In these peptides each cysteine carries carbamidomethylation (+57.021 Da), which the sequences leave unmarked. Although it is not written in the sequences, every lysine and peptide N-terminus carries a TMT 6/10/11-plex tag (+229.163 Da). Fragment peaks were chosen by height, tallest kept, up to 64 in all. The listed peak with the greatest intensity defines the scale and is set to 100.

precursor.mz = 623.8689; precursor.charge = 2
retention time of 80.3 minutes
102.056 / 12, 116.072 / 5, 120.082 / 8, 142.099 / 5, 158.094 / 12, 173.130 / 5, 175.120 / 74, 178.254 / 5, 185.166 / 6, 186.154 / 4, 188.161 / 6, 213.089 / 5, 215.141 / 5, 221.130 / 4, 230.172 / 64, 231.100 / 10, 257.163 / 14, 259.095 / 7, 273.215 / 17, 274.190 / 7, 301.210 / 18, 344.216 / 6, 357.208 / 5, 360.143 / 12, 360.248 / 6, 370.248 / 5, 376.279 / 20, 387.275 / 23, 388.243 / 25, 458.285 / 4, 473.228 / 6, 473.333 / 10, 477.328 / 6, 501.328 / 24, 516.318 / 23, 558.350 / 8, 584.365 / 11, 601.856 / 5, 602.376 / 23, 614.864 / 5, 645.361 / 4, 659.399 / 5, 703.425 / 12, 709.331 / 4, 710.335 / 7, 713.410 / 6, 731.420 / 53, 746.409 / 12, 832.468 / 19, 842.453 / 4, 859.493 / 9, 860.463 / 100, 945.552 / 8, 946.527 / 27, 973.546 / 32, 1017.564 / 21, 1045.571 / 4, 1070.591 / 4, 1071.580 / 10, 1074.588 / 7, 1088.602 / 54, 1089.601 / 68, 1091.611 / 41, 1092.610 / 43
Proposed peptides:
  ASITEELVR (firm)
Elemental formula: C51[13C]4H96N13[15N]O18
Calculated mass: 1245.7132 Da
Precursor error: +8.1 ppm
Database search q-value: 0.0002
Species: Desulfitobacterium hafniense
Neutral mass: 1245.723 Da
Order taken from the database: none
Marked peaks: 175.120 (y1+); 274.190 (y2+); 387.275 (y3+); 516.318 (y4+); 645.361 (y5+); 746.409 (y6+); 859.493 (y7+); 946.527 (y8+); 301.210 (b1+); 388.243 (b2+); 501.328 (b3+); 602.376 (b4+); 731.420 (b5+); 860.463 (b6+); 973.546 (b7+); 158.094 (y1-NH3+); 257.163 (y2-NH3+); 370.248 (y3-NH3+); 584.365 (b4-H2O+); 713.410 (b5-H2O+); 842.453 (b6-H2O+); 273.215 (a1+); 360.248 (a2+); 473.333 (a3+); 703.425 (a5+); 832.468 (a6+); 945.552 (a7+); 614.864 (parent-H2O++); 213.089 (int TE-H2O); 215.141 (int IT); 231.100 (int TE); 259.095 (int EE); 360.143 (int TEE); 473.228 (int ITEE); 102.056 (imm E); 230.172 (whole tag)

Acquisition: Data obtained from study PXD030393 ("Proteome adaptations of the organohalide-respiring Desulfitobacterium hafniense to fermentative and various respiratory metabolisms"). Taxon: Desulfitobacterium hafniense DCB-2. Experimental condition: strain: DCB-2; material: cells; extract: OFF-Gel peptide fraction; fraction: 01. Protein digestion was performed with trypsin. MS instrument: Orbitrap Fusion Lumos | fragmentation: HCD.